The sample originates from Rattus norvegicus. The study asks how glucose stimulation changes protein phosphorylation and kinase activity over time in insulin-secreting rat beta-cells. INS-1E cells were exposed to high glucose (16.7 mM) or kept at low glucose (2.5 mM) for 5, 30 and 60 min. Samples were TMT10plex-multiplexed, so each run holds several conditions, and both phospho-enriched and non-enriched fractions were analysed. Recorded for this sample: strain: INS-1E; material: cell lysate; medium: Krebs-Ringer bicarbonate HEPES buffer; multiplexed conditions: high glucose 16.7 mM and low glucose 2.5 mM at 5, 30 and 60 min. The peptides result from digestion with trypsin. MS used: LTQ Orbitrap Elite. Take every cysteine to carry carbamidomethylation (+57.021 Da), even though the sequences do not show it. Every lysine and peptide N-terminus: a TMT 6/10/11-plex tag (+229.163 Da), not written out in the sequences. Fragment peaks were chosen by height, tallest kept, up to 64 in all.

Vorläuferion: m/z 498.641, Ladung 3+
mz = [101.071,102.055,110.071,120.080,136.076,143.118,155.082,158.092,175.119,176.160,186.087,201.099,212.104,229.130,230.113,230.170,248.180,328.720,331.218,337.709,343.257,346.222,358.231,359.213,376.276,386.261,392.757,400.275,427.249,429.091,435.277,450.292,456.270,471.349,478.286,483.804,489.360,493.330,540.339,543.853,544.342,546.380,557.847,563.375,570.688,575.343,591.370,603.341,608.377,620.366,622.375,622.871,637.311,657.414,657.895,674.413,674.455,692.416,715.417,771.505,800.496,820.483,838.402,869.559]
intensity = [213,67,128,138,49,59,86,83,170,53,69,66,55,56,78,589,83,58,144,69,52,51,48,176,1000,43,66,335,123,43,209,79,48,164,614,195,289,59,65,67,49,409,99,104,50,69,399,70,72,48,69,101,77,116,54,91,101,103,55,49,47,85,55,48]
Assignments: 376.276 (y1 +K), 489.360 (y2 +I), 546.380 (y3 +G), 331.218 (b1 +T), 478.286 (b2 +F), 591.370 (b3 +I), 692.416 (b4 +T), 820.483 (b5 +Q), 471.349 (y2-H2O), 657.414 (y4-NH3), 674.413 (b4-H2O), 450.292 (a2), 563.375 (a3), 158.092 (QG-CO internal), 186.087 (QG internal), 212.104 (TQ-H2O internal), 230.113 (TQ internal), 101.071 (imm Q), 120.080 (imm F), 230.170 (cleaved tag)
Likeliest peptide: TFITQQGIK
Certainty: confident, 99%
Mods: only the fixed ones
Chemical formula: C63[13C]8H118N14[15N]2O18
Theoretical neutral mass: 1492.9019 Da
Matched intensity: 57%
Bond coverage: 8 of 8
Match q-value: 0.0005
Protein's organism: Rattus norvegicus
Precursor neutral mass: 1492.901 Da